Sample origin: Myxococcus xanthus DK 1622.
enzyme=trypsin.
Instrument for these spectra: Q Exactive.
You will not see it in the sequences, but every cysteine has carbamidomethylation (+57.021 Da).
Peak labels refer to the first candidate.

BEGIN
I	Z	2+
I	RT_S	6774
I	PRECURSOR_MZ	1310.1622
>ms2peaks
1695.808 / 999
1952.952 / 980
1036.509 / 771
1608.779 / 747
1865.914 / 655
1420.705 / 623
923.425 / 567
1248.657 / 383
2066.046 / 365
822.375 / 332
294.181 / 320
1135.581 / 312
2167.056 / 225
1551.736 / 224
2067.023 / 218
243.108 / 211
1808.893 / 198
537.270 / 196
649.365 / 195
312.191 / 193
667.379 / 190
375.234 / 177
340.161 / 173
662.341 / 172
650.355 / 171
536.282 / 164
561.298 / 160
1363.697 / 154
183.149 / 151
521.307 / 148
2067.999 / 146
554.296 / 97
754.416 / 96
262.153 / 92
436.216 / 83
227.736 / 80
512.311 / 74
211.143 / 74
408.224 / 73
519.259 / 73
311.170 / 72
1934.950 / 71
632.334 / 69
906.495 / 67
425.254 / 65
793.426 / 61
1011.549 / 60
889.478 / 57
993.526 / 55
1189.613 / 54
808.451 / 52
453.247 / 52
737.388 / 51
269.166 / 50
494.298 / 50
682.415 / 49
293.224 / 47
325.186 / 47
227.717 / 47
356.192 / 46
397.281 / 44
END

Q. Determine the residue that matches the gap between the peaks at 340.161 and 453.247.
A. A residue mass of 113.084, that of leucine or isoleucine (L/I), matches the observed gap of 113.086.

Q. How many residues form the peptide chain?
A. 26 residues in total.

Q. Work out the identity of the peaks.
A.
  262.15 y2
  375.23 y3
  561.30 y5
  662.34 y6
  822.38 y7
  923.43 y8
  1036.51 y9
  1135.58 y10
  1248.66 y11
  1363.70 y12
  1420.71 y13
  1551.74 y14
  1608.78 y15
  1695.81 y16
  1808.89 y17
  1865.91 y18
  1952.95 y19
  2066.05 y20
  2167.06 y21
  243.11 b3
  340.16 b4
  453.25 b5
  554.30 b6
  667.38 b7
  754.42 b8
  1011.55 b11
  1934.95 y19-H2O
  436.22 b5-NH3
  536.28 b6-H2O
  537.27 b6-NH3
  649.37 b7-H2O
  650.36 b7-NH3
  737.39 b8-NH3
  793.43 b9-H2O
  906.50 b10-H2O
  993.53 b11-H2O
  425.25 a5
  183.15 int(PL-CO)
  211.14 int(PL)
  294.18 int(PLT-H2O)
  312.19 int(PLT)
  325.19 int(NPL)
  512.31 int(PLTLS)

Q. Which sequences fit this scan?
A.
* GANPLTLSGLSGMGDLVLTCTGELSR, confident, 99%

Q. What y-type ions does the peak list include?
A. y2, y3, y5, y6, y7, y8, y9, y10, y11, y12, y13, y14, y15, y16, y17, y18, y19, y20 and y21.

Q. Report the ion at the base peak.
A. The peak at m/z 1695.808 belongs to y16, i.e. the last 16 residues (SGMGDLVLTCTGELSR), charge 1+.